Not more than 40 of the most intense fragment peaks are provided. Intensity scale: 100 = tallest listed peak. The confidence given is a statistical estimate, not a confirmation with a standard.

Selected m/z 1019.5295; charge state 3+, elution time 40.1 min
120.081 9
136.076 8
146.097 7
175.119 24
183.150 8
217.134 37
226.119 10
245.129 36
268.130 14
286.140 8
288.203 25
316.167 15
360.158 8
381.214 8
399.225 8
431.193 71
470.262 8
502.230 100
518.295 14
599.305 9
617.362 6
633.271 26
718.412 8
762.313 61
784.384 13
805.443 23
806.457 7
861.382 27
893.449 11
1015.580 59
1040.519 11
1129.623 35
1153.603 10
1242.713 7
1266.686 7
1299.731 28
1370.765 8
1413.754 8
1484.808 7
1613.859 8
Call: (+26.02)-AFADAMEVIPSTLAENAGLNPISTVTELR, probability 0.90
Calculated mass: 3055.5536 Da
Precursor mass error: +4.3 ppm
Explained intensity: 87%
Backbone bonds with an ion: 20 of 28
From protein: T-complex protein 1 subunit delta (CCT4, P50991)
Protein's organism: Homo sapiens
Ion assignments: 502.230 = b5 | 431.193 = b4 | 762.313 = b7 | 1015.580 = y9 | 217.134 = a2 | 245.129 = b2 | 1129.623 = y10 | 1299.731 = y12 | 861.382 = b8 | 633.271 = b6 | 288.203 = y2 | 175.119 = y1 | 805.443 = y7 | 316.167 = b3 | 518.295 = y4 | 268.130 = int PST-H2O | 599.305 = int PSTLAE | 120.081 = immonium F | 718.412 = y6 | 360.158 = int MEV | 1370.765 = y13 | 470.262 = int PSTLA | 399.225 = int IPST | 286.140 = int PST | 1613.859 = y15 | 1484.808 = y14 | 1242.713 = y11 | 617.362 = y5

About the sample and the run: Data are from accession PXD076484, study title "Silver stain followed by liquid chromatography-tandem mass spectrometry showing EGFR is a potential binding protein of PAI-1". The sample material stems from Homo sapiens. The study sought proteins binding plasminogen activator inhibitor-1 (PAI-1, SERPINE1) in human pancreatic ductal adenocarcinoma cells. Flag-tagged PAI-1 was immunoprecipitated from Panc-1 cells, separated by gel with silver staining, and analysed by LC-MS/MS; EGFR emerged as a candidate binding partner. Recorded for this sample: strain: Panc-1; material: pancreatic ductal adenocarcinoma cells; treatment: pull-down with bait Flag-PAI-1; extract: anti-Flag immunoprecipitate. Enzyme: trypsin. Fragmentation was carried out by HCD, with Q Exactive Plus as the instrument.